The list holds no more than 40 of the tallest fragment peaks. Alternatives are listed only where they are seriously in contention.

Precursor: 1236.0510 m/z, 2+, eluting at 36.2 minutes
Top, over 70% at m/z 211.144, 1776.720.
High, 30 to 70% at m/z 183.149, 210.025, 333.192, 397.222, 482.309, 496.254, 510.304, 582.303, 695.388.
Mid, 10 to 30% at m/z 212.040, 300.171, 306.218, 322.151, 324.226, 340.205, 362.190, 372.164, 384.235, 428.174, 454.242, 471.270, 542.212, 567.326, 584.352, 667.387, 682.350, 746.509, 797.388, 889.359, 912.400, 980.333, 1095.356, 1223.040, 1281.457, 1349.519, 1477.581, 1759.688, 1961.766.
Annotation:
mz,ion
1776.72,y_14
211.14,b_2
333.19,y_2
496.25,y_3
695.39,b_6
582.30,int(PLWGQ)
183.15,a_2
482.31,a_4
397.22,int(PLW)
510.30,b_4
682.35,y_5
454.24,int(PLWG)
1961.77,y_16
912.40,y_7
372.16,int(WGQ)
324.23,b_3
797.39,y_6
1759.69,y_14-17
667.39,a_6
300.17,int(LW)
567.33,b_5
1477.58,y_11
1349.52,y_10
428.17,int(QPSD)
306.22,b_3-18
Match: LPLWGQPSDQNC(+57.02)YDDSVYWK, confident
Chemical formula: C112H155N27O35S | Precursor mass error: -1.0 ppm | Backbone bonds with an ion: 12 of 19 | Precursor neutral mass: 2470.087 Da | Order not shown by the fragments: L1-P2, P7-D9, N11-Y13, S16-V17, W19-K20

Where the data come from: Proteolytic enzyme: trypsin. Instrument: Q Exactive HF (fragmentation by HCD).